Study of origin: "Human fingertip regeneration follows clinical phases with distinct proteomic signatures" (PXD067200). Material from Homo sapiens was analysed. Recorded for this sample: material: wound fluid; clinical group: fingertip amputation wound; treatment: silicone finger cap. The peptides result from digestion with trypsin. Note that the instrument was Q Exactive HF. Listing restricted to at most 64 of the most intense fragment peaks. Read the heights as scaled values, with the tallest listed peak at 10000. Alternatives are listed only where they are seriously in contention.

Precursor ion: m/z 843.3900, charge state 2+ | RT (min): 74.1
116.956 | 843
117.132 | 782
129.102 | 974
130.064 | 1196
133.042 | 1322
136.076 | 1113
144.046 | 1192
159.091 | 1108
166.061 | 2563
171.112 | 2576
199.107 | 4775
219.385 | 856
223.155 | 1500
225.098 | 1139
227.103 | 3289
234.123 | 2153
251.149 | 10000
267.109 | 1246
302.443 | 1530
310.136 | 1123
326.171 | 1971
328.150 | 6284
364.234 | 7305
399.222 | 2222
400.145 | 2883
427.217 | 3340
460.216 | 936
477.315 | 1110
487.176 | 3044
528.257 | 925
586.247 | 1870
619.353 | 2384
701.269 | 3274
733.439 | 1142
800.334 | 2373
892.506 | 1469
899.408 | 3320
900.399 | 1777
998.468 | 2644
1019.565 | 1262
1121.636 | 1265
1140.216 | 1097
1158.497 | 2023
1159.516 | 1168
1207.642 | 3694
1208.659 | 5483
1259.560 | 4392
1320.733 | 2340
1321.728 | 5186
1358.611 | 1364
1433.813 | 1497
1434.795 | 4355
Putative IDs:
1. TPEVTC[+57.0215]VVVDVSHED [99%]
Modifications: carbamidomethylation on C6; Molecular formula: C70H112N18O28S; Precursor mass error: +2.4 ppm; Bond coverage: 11 of 14; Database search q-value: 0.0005; Precursor neutral mass: 1684.765 Da; Peptide ends: one end was not made by the enzyme; Residues whose order the peaks leave open: T1-P2, H13-D15
Peak annotations: 133.042 [immonium C(cam)], 171.112 [a2], 199.107 [b2], 310.136 [b3-H2O], 326.171 [internal-PEV], 328.150 [b3], 399.222 [a4], 400.145 [y3], 427.217 [b4], 487.176 [y4], 528.257 [b5], 586.247 [y5], 701.269 [y6], 800.334 [y7], 899.408 [y8], 998.468 [y9], 1158.497 [y10], 1259.560 [y11], 1358.611 [y12]